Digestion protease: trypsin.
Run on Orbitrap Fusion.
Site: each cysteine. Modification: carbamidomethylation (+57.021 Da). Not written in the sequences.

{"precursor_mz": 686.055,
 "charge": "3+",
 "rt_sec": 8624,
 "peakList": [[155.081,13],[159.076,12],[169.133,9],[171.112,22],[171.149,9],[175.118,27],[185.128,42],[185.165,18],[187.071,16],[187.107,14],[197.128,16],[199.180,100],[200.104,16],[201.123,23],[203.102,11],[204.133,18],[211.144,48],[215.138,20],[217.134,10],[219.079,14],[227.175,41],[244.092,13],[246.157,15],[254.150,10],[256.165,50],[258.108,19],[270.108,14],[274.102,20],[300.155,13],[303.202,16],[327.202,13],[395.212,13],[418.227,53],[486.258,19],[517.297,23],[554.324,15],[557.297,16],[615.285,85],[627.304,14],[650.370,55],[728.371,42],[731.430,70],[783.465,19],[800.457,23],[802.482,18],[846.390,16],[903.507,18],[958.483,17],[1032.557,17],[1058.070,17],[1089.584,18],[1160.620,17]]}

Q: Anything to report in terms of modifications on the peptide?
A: No modifications to list.

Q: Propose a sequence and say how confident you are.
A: LISDAVLALAGETATLVDVGK, 99%

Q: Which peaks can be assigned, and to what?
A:
187.107 → y2-NH3
199.180 → a2
204.133 → y2
227.175 → b2
256.165 → int(ALA)
258.108 → int(AGE)
274.102 → int(SDA)
303.202 → y3
418.227 → y4
517.297 → y5
731.430 → y7
783.465 → b8
802.482 → y8
903.507 → y9
1032.557 → y10
1089.584 → y11
1160.620 → y12

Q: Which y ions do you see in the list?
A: y2, y3, y4, y5, y7, y8, y9, y10, y11 and y12.

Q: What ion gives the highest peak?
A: That's a2 at m/z 199.180, in other words the first 2 residues (LI), charge 1+, minus CO.

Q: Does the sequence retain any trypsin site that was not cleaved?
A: None.

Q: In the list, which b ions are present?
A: b2 and b8.